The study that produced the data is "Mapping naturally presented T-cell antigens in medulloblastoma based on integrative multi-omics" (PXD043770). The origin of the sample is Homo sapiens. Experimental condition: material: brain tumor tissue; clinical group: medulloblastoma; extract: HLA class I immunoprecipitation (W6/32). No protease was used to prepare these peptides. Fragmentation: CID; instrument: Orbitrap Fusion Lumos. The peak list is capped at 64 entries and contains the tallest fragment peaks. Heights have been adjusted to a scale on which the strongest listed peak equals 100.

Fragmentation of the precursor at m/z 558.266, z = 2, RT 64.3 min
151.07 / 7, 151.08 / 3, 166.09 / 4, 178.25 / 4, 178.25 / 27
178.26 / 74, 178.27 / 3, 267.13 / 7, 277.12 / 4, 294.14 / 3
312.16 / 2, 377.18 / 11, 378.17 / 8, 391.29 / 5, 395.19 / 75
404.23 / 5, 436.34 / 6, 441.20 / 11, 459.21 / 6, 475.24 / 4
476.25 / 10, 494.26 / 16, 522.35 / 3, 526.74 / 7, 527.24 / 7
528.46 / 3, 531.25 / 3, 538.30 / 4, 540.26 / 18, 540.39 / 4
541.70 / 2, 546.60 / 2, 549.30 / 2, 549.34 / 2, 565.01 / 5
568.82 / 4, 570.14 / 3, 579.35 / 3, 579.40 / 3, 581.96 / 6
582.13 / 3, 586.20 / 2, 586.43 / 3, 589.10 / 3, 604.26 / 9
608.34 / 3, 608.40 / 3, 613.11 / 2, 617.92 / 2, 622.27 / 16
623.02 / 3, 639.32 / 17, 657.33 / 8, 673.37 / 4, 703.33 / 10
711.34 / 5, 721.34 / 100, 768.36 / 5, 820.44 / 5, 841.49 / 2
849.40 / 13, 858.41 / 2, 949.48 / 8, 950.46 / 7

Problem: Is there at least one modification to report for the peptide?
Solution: None to report.

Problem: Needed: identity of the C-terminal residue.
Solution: Phenylalanine, written F.

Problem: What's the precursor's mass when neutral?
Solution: The value is 1114.517 Da, the product of (m/z − 1.00728) and 2.

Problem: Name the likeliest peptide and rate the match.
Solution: ESIEYVQTF
Match probability: 99%
Runners-up: n/a

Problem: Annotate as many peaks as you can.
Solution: 721.34 b6, 395.19 y3, 639.32 y5-H2O, 494.26 y4, 622.27 b5, 849.40 b7, 377.18 y3-H2O, 441.20 b4-H2O, 476.25 y4-H2O, 703.33 b6-H2O, 604.26 b5-H2O, 378.17 y3-NH3, 657.33 y5, 267.13 y2, 950.46 b8, 459.21 b4, 768.36 y6-H2O, 166.09 y1, 312.16 b3-H2O